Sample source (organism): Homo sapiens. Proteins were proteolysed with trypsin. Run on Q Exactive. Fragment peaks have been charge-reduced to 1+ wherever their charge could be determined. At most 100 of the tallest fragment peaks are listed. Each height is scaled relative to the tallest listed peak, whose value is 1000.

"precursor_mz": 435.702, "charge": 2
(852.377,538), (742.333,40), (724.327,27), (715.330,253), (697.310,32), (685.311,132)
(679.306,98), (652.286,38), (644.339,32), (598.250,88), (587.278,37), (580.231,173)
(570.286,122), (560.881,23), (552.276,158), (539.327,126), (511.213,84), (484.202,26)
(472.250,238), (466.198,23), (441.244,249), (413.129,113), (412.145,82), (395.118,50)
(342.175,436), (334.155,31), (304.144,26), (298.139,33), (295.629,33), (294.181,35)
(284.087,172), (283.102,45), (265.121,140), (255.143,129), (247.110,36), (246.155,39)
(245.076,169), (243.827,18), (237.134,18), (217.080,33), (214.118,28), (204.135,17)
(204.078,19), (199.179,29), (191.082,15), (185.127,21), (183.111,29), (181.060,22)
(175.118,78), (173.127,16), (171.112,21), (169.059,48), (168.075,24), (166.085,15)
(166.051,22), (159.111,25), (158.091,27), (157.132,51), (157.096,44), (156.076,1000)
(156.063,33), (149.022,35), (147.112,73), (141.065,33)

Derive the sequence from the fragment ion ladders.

The 2+ precursor ion, m/z 435.702, has neutral mass 869.389 Da.

The y ions, taken from the C-terminus, build up from water plus a proton (19.018):
y1 156.076: +137.058 = H
y2 255.143: +99.067 = V
y3 342.175: +87.032 = S
y4 441.244: +99.069 = V
y5 570.286: +129.042 = E
y6 685.311: +115.025 = D
y7 742.333: +57.022 = G
From the last y ion to the intact peptide (MH+): 128.06 = Q

The peptide in the match is QGDEVSVH, at 869.388 Da by calculation.

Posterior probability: 99%
Matched peaks: y1 (156.08) | y2 (255.14) | y3 (342.18) | y4 (441.24) | y5 (570.29) | y6 (685.31) | y7 (742.33) | y2-H2O (237.13) | y5-H2O (552.28) | y6-H2O++ (334.16) | y7-H2O (724.33) | b2-H2O (168.08) | b2-NH3 (169.06) | b3-H2O (283.10) | b3-NH3 (284.09) | b4-H2O (412.15) | b4-NH3 (413.13) | b5-H2O (511.21) | b6-H2O (598.25) | b7-H2O (697.31) | a2 (158.09) | internal-DE-CO (217.08) | internal-DE (245.08)